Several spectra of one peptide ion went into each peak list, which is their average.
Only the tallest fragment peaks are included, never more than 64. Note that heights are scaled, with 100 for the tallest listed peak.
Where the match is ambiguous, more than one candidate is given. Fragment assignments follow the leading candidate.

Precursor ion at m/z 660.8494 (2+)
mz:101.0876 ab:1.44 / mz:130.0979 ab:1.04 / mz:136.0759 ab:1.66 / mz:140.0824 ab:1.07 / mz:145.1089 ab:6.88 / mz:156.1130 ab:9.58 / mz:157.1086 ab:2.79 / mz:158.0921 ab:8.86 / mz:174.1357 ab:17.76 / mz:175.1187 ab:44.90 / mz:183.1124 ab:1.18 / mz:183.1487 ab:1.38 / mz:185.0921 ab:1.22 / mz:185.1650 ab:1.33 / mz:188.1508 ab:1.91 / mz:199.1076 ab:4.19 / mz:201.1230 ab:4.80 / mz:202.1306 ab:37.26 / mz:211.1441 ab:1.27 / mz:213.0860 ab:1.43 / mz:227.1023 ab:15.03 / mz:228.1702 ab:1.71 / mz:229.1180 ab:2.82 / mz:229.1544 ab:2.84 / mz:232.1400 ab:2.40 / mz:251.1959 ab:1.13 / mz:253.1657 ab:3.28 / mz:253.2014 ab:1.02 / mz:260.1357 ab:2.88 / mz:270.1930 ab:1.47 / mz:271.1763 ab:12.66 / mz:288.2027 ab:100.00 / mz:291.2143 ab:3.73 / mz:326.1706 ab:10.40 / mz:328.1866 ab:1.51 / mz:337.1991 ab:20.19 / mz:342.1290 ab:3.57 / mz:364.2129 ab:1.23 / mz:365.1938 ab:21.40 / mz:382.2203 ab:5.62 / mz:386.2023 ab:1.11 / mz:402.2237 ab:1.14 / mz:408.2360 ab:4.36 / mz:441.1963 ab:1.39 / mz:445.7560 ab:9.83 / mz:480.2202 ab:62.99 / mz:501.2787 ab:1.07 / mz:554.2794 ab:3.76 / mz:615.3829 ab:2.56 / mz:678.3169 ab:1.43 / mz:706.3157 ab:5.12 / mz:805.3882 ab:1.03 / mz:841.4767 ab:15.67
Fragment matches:
ion	m/z
imm Y	136.0759
cleaved tag	145.1089
y1-H2O	157.1086
y1-NH3	158.0921
a1	174.1357
y1	175.1187
internal DP-CO	185.0921
internal PE-CO	199.1076
internal EV-CO	201.1230
b1	202.1306
internal DP	213.0860
internal PE	227.1023
internal EV	229.1180
y2-H2O	270.1930
y2-NH3	271.1763
y2	288.2027
internal PEV	326.1706
internal VID	328.1866
a2	337.1991
internal DPE	342.1290
b2	365.1938
y3-NH3	386.2023
internal DPEV	441.1963
b3	480.2202
internal PEVID	554.2794
y5	615.3829
a5	678.3169
b5	706.3157
b6	805.3882
y7	841.4767
Top candidate: (itraq4)-GYDPEVIDIR
Match probability: 0.99
Mods: an iTRAQ 4-plex tag on the N-terminus | Molecular formula: C56[13C]3H93N14[15N]O19 | Monoisotopic mass: 1319.6843 Da | Intensity explained: 87% | Order not shown by the fragments: P4-E5, I7-D8

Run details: Sample from Arabidopsis thaliana. The experiment used HCD for fragmentation.